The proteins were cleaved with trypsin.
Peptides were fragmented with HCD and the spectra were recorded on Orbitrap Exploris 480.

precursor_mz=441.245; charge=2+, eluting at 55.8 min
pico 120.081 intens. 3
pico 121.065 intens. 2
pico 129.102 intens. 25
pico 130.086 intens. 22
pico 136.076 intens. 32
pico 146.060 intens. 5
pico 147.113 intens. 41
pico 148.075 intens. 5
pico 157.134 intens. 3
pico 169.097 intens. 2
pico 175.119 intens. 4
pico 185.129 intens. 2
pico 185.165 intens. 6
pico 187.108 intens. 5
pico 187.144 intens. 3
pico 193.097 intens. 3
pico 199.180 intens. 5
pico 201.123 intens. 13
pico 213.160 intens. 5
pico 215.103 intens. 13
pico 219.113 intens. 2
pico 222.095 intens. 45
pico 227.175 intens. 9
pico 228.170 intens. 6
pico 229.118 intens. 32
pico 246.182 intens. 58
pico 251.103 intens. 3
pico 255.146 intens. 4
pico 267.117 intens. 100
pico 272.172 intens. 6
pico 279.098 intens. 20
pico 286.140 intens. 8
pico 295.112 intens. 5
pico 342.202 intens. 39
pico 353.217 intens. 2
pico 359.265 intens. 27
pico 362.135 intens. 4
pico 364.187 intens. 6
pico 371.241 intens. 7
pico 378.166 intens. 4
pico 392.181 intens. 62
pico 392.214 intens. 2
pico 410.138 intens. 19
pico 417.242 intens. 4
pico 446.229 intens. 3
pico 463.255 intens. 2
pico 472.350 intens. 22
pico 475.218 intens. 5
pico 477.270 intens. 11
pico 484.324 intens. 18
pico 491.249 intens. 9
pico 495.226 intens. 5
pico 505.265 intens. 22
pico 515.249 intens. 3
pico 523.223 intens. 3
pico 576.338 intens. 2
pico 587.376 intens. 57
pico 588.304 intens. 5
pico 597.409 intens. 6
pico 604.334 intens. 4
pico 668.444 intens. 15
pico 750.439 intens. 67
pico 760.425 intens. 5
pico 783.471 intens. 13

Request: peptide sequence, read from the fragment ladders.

Precursor neutral mass is 880.475 Da (m/z 441.245, charge state 2+).

Here is the y series, read from the C-terminus and starting from water plus a proton (19.018):
y1 147.113: +128.095 = K
y2 246.182: +99.069 = V
y3 359.265: +113.083 = L/I
y4 472.350: +113.085 = L/I
y5 587.376: +115.026 = D
y6 750.439: +163.063 = Y
Last y -> MH+ (whole peptide): 131.04 = M

b ions read from the N-terminal end; the starting point is a proton (1.007):
b2 295.112: +294.105 = a mass that would fit F + M(+15.99), or M + Y
b3 410.138: +115.026 = D
b4 523.223: +113.085 = L/I
From the final b ion to the whole peptide (MH+ minus water): 340.25 = a gap that this step does not resolve

Matched to MYDIIVK, 880.473 Da calc. The ladders do not distinguish L from I.

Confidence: very high
Ion assignments:
129.102,y1-H2O
130.086,y1-NH3
136.076,Imm-Y
147.113,y1
185.165,IV-CO internal
199.180,II-CO internal
201.123,DI-CO internal
213.160,IV internal
227.175,II internal
228.170,y2-H2O
229.118,DI internal
246.182,y2
251.103,YD-CO internal
267.117,a2
279.098,YD internal
295.112,b2
342.202,DII internal
359.265,y3
392.181,YDI internal
410.138,b3
472.350,y4
495.226,a4
505.265,YDII internal
523.223,b4
587.376,y5
750.439,y6